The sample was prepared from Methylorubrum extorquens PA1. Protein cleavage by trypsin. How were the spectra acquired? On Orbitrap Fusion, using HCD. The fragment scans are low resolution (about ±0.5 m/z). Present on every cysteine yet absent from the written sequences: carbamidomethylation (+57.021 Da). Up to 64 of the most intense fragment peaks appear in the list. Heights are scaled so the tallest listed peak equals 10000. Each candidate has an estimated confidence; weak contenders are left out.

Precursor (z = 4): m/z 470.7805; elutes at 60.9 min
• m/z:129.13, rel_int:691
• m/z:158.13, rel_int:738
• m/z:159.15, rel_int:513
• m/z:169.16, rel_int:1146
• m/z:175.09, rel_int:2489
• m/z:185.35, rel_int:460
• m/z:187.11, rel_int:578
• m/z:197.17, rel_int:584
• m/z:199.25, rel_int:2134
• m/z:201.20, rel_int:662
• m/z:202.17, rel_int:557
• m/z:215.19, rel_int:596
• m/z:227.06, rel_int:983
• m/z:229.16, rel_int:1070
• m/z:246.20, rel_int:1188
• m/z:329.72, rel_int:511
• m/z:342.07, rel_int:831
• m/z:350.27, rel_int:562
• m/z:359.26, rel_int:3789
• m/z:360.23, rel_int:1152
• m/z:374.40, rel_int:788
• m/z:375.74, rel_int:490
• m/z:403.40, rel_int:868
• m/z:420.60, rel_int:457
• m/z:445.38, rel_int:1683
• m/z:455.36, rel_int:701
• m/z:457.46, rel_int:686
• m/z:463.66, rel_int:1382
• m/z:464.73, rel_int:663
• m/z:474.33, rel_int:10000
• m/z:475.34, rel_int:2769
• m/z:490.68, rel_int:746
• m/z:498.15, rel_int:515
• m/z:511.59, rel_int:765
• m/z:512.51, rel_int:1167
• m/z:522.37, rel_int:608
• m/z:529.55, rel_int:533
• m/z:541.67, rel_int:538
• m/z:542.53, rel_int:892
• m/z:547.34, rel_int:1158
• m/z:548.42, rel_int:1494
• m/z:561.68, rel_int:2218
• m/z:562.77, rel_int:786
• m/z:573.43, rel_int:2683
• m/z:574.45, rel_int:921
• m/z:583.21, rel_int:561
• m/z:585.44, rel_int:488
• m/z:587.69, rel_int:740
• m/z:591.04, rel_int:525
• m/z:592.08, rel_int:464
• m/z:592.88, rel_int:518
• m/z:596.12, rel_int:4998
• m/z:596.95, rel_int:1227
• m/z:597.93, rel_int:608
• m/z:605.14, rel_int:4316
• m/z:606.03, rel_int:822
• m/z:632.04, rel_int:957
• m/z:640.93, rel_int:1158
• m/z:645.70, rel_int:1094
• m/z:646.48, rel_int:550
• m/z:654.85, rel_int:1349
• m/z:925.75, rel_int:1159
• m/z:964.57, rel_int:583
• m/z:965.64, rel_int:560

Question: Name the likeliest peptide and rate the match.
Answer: LLDKGRLEPVSVVDLAR
ID confidence: 0.99

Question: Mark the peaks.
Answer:
474.33	y4
596.12	b11-H2O++
605.14	b11++
359.26	y3
475.34	y4 M+1
573.43	y5
175.09	y1
561.68	b10++
199.25	a2
463.66	b8++
654.85	b12++
246.20	y2
925.75	b8
360.23	y3 M+1
645.70	b12-H2O++
229.16	y2-NH3
227.06	b2
574.45	y5 M+1
158.13	y1-NH3

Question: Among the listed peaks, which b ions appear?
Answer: b2, b8, b10, b11 and b12.

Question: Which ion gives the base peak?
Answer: The peak at m/z 474.33 is assigned to y4, which represents the last 4 residues (DLAR), charge 1+.

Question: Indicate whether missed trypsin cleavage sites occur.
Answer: The sequence shows 2: after K4 and R6.

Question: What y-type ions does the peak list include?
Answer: y1, y2, y3, y4 and y5.